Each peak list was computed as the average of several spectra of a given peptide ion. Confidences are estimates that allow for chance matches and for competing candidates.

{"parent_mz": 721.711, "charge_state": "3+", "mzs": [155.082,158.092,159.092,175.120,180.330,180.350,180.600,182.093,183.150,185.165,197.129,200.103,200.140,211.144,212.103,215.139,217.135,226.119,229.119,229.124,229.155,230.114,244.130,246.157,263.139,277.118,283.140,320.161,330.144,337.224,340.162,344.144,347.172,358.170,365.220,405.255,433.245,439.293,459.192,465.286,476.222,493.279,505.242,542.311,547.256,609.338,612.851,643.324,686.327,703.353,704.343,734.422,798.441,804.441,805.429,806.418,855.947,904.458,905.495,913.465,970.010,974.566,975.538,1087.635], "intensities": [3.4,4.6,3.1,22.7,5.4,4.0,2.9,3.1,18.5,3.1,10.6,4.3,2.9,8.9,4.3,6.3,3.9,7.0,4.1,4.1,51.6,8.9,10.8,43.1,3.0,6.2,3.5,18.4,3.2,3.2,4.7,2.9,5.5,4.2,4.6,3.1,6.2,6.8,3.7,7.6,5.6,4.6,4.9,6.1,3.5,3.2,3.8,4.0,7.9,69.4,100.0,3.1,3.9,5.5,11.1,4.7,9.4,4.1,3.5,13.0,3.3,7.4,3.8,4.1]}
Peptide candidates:
  Q[Gln->pyro-Glu]ILDDELEHLGISLKEAEK (good, 90%)
PTMs: cyclisation to pyroglutamate on Q1; Chemical formula: C95H155N23O34; Calculated mass: 2162.1107 Da; Share of listed intensity explained: 13%; Cleavages seen: 9 of 18; Order not shown by the fragments: Q1-I2, E6-E8, G11-I12, S13-K15, E16-K19
Annotation: y4 at 476.222 | y7 at 804.441 | y9 at 974.566 | y10 at 1087.635 | y11²⁺ at 612.851 | y14²⁺ at 798.441 | y15²⁺ at 855.947 | y16²⁺ at 913.465 | y17²⁺ at 970.010 | y4-NH3²⁺ at 230.114 | y16-H2O²⁺ at 904.458 | a2 at 197.129

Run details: The sample under study is from Escherichia coli. Peptides were fragmented with HCD.